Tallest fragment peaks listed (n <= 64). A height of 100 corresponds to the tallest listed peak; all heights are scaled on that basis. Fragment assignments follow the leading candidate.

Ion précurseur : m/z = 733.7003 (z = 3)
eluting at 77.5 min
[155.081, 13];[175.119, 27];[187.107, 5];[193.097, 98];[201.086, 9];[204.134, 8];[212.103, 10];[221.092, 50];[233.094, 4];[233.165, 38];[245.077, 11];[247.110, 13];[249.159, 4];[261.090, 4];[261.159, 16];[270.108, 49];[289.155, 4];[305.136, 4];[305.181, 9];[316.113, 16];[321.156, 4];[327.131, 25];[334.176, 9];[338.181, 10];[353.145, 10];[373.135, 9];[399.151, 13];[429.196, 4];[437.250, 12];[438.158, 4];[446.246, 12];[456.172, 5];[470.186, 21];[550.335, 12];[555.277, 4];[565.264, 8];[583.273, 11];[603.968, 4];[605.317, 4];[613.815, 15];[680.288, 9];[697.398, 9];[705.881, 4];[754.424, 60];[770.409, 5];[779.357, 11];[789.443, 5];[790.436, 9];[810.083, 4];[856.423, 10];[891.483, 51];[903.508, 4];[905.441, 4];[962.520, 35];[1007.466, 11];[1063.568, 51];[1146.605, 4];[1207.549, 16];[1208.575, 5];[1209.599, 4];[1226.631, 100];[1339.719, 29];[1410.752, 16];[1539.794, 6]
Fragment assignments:
mz,ion
175.119,y1
338.181,y2
437.250,y3
550.335,y4
697.398,y5
754.424,y6
891.483,y7
446.246,y7^2+
962.520,y8
1063.568,y9
1226.631,y10
613.815,y10^2+
1339.719,y11
1410.752,y12
705.881,y12^2+
1539.794,y13
856.423,y15^2+
221.092,b2
334.176,b3
321.156,y2-17
1209.599,y10-17
193.097,a2
155.081,int. GP
201.086,int. EA
212.103,int. GPG
233.165,int. FL-28
245.077,int. DE
261.159,int. FL
270.108,int. PGD
316.113,int. DEA
327.131,int. GPGD
373.135,int. GDEA
399.151,int. PGDE
429.196,int. DEAI
470.186,int. PGDEA
583.273,int. PGDEAI
Proposed sequence: GYLGPGDEAIYTAHGFLVYR
Confidence in the match: 99%
Runners-up: none
Modified residues: none
Molecular formula: C103H147N25O29
Precursor error: -0.3 ppm
Bonds covered: 16 of 19
Observed mass: 2198.079 Da
Residues whose order the peaks leave open: G1-Y2, G4-P5, G6-D7

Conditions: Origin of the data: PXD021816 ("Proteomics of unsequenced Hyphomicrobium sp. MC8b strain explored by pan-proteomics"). This one is from Hyphomicrobium sp. MC8b. Recorded for this sample: strain: MC8b; material: cells; medium: mineral minimal medium; time: exponential phase; genome: PRJEB40967. The proteins underwent trypsin digestion. Recorded on Q Exactive HF.